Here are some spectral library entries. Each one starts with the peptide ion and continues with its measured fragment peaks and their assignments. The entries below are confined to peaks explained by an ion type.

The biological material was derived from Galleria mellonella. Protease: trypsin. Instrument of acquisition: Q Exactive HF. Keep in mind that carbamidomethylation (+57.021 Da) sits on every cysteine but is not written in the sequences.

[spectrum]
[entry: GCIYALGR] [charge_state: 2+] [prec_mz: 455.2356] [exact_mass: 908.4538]
mass       Int.       annotation
207.11     31         int(YA-CO)
215.11     69         y2-NH3
218.06     483        b2
232.14     81         y2
235.11     60         int(YA)
246.13     65         int(CI-CO)
249.16     62         int(IY-CO)
274.12     33         int(CI)
277.16     52         int(IY)
328.20     79         y3-NH3
331.14     41         b3
345.23     103        y3
348.19     82         int(IYA)
399.24     31         y4-NH3
416.26     418        y4
562.30     52         y5-NH3
579.33     1000       y5
692.41     637        y6
Probability correct: 99%